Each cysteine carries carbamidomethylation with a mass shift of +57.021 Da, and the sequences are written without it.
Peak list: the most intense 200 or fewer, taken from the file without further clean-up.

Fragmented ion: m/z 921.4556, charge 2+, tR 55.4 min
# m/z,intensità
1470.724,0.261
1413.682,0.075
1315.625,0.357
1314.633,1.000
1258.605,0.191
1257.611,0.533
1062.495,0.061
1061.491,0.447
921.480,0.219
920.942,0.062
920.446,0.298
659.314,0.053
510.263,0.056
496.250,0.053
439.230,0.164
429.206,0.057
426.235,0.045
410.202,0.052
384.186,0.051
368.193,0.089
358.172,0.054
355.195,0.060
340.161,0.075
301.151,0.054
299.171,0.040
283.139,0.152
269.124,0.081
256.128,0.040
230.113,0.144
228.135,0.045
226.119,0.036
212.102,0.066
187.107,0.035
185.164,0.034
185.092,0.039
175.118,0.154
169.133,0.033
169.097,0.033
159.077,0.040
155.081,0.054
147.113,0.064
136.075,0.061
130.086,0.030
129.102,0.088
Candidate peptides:
- AASAAGVGPVPMTVEEAER	0.90
Calculated mass: 1840.8989 Da | Precursor mass error: -1.2 ppm | Bond coverage: 8 of 18 | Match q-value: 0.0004 | Order taken from the database: A1-S3, P9-V10, P11-E18
Interpreted peaks:
GP internal	155.08
AS internal	159.08
y1	175.12
b3-H2O	212.10
AGV internal	228.14
b3	230.11
b4-H2O	283.14
AAGV internal	299.17
b4	301.15
y3-NH3	358.17
b6	429.21
b7-H2O	510.26
y9	1061.49
y9 iso1	1062.50
y11	1257.61
y11 iso1	1258.61
y12	1314.63
y12 iso1	1315.63
y14	1470.72

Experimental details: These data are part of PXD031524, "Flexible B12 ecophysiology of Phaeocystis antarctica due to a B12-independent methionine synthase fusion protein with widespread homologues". Organism: Phaeocystis antarctica. The proteins were cleaved with trypsin. Spectra from Q Exactive.